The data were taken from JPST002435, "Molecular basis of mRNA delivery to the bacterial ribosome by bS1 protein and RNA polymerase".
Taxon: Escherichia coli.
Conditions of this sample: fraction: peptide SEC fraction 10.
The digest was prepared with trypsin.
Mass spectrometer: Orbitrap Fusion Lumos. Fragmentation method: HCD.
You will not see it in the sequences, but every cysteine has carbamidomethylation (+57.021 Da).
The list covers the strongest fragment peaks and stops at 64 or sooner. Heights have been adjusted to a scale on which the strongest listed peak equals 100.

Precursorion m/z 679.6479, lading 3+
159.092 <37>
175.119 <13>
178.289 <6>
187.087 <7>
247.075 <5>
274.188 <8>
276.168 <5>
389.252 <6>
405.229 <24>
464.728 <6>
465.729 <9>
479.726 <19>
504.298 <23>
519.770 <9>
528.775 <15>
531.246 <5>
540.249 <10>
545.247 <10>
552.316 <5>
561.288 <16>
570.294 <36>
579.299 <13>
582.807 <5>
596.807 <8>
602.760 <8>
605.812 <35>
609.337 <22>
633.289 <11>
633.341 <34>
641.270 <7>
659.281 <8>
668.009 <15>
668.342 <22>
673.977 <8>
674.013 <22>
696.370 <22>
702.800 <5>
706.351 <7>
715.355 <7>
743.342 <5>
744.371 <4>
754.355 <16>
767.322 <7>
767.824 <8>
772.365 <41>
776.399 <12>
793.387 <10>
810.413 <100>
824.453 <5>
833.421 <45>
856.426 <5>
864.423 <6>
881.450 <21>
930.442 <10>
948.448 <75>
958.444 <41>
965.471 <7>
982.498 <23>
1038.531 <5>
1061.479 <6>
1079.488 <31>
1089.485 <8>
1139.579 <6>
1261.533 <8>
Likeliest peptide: AGHEYTLWMDGE[Methyl]EVMVR
Certainty: strong
Mods: methylation on E12 | Monoisotopic mass: 2035.9132 Da | Intensity explained: 53% | Bond coverage: 11 of 16 | Protein match: UPF0231 protein YacL (yacL, P0A8E6) | Precursor neutral mass: 2035.922 Da | Order taken from the database: A1-T6
Labelled peaks:
175.119	y1
274.188	y2
405.229	y3
504.298	y4
633.341	y5
776.399	y6
833.421	y7
948.448	y8
1079.488	y9
540.249	y9²⁺
633.289	y10²⁺
659.281	b6
772.365	b7
958.444	b8
479.726	b8²⁺
1089.485	b9
545.247	b9²⁺
602.760	b10²⁺
1261.533	b11
702.800	b12²⁺
767.322	b13²⁺
930.442	y8-H2O
1061.479	y9-H2O
531.246	y9-H2O²⁺
641.270	b6-H2O
754.355	b7-H2O
744.371	a7
673.977	p-NH3³⁺
247.075	MD internal
159.092	immonium W
767.824	b13²⁺ iso1